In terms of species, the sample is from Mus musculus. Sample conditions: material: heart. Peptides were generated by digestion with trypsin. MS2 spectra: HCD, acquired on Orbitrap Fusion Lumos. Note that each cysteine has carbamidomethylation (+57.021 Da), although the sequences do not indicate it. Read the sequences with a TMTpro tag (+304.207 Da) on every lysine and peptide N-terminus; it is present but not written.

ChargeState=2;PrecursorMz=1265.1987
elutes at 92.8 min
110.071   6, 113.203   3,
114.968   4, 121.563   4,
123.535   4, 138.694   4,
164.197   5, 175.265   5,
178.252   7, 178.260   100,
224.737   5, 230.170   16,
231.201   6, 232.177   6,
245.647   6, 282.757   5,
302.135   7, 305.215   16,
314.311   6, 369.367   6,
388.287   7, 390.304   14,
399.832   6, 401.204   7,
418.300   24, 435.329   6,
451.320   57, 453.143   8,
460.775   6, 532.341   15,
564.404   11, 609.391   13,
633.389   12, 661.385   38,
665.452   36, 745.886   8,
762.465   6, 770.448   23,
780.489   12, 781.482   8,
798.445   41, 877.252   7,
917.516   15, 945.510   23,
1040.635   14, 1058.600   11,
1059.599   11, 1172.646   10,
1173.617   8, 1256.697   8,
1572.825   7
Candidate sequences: {"LNEHFLNTTDFLDTIK": 0.99}
Chemical formula: C103[13C]14H183N23[15N]4O34
Calculated monoisotopic mass: 2528.3772 Da
Error: +2.2 ppm
Protein: Isocitrate dehydrogenase [NADP], mitochondrial (Idh2, P54071)
Residues: 427-442
Taxon: Mus musculus
Identified fragments:
451.320 → y1
798.445 → b4
661.385 → b3
665.452 → y3
418.300 → b1
945.510 → b5
770.448 → a4
305.215 → whole tag
532.341 → b2
917.516 → a5
1040.635 → y6
390.304 → a1
633.389 → a3
780.489 → y4
1059.599 → b6 13C
564.404 → y2
1058.600 → b6
1172.646 → b7
1256.697 → y8
762.465 → y4-H2O
110.071 → Imm-H